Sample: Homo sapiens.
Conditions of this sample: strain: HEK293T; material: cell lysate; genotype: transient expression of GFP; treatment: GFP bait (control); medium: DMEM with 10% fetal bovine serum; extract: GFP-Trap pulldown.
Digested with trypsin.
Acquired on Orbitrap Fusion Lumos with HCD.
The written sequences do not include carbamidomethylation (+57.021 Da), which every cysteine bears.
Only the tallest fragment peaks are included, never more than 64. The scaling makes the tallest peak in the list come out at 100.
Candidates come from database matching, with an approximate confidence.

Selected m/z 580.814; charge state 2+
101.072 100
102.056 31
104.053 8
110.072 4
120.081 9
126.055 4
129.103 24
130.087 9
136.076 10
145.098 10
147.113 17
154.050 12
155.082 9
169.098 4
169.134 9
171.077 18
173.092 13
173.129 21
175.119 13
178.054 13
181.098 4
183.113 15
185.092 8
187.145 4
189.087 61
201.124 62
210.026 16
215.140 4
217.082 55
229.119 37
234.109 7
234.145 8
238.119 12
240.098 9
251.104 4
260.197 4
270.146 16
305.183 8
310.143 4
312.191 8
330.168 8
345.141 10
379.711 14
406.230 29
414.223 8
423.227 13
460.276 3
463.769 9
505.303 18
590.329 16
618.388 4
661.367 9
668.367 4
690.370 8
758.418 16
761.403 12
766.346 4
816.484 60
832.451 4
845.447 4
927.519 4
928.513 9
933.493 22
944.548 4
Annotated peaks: 147.113 is y1 +K, 234.145 is y2 +S, 305.183 is y3 +A, 406.230 is y4 +T, 505.303 is y5 +V, 618.388 is y6 +L, 816.484 is y8 +PT, 944.548 is y9 +Q, 217.082 is b2 +SE, 345.141 is b3 +Q, 129.103 is y1-H2O, 130.087 is y1-NH3, 927.519 is y9-NH3, 463.769 is y9-H2O(2+), 189.087 is a2, 312.191 is PTL internal, 101.072 is imm(Q), 102.056 is imm(E)
Proposed sequence: SEQPTLVTASK, firm, 99%
Molecular formula: C49H85N13O19 | Calculated mass: 1159.6085 Da | Bonds covered: 8 of 10 | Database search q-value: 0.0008 | Protein: WD repeat-containing protein 75 (WDR75, Q8IWA0) | Order not fixed by the main ion series: S1-E2, P4-T5